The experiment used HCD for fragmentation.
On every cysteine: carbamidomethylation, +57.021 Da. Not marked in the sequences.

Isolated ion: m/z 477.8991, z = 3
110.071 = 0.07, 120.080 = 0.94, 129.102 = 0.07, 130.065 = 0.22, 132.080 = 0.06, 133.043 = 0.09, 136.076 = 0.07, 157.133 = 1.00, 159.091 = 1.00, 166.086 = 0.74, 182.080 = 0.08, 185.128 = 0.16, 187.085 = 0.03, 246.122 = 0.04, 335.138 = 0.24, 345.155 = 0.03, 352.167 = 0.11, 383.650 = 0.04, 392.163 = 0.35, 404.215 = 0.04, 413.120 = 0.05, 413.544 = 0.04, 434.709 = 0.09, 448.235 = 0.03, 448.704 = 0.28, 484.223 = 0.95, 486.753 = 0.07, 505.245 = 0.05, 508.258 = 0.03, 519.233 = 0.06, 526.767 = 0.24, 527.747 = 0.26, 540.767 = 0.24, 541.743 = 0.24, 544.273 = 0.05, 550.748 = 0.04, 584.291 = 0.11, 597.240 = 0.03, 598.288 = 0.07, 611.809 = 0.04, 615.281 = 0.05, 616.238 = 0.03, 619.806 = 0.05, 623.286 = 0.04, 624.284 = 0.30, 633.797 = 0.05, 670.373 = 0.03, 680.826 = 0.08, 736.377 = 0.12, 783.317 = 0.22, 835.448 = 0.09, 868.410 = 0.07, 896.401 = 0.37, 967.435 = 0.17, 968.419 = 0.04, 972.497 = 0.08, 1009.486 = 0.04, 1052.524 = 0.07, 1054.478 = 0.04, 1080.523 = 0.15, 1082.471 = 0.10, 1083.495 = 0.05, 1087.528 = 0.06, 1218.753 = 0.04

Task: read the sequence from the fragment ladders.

The precursor has m/z 477.8991 and charge 3+, which gives a neutral mass of 1430.675 Da.

y fragments, read from the C-terminus, starting with one water and one proton (19.018):
y1 166.086: +147.068 = F
y2 352.167: +186.081 = W
y? 736.377: +384.210 = an open gap
y? 835.448: +99.071 = V
y? 972.497: +137.049 = H
y? 1087.528: +115.031 = D
What is left from the last y ion to MH+: 344.15 = an open gap

b ladder (N-terminus first), start = proton (1.007):
b2 185.128: +184.121 = a gap that may be A + L/I (this step gives no order)
b3 345.155: +160.027 = C(+57.02)
b5 597.240: +252.085 = a gap that may be D + H (this step gives no order)
b? 967.435: +370.195 = an open gap
b? 1080.523: +113.088 = L/I
The whole peptide (MH+ - H2O) lies 333.15 above the last b ion, matching a gap that may be F + W (this step gives no order)

Given the precursor mass, the b ion at 967.435 and the y ion at 736.377 break bonds that are 271.12 apart: a gap that may be D + R (this step gives no order)

Sequence with mass gaps: [gap 184.121]CDHV[gap 271.12]LWF. I and L are not distinguished.

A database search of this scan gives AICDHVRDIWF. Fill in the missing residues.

184.121 = AI (calculated 184.121)
271.12 = RD (calculated 271.128)
Calculated mass 1430.677 Da; observed 1430.675 Da.

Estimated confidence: 99%
Fragment annotation: 110.07 = imm H, 120.08 = imm F, 133.04 = imm C(cam), 157.13 = a2, 159.09 = imm W, 166.09 = y1, 185.13 = b2, 345.16 = b3, 352.17 = y2, 413.12 = internal CDH, 484.22 = b8++, 486.75 = y7++, 508.26 = internal DHVR, 540.77 = b9++, 544.27 = y8++, 597.24 = b5, 615.28 = y9-H2O++, 624.28 = y9++, 633.80 = b10++, 680.83 = y10++, 736.38 = y5, 835.45 = y6, 967.44 = b8, 972.50 = y7, 1052.52 = a9, 1080.52 = b9, 1087.53 = y8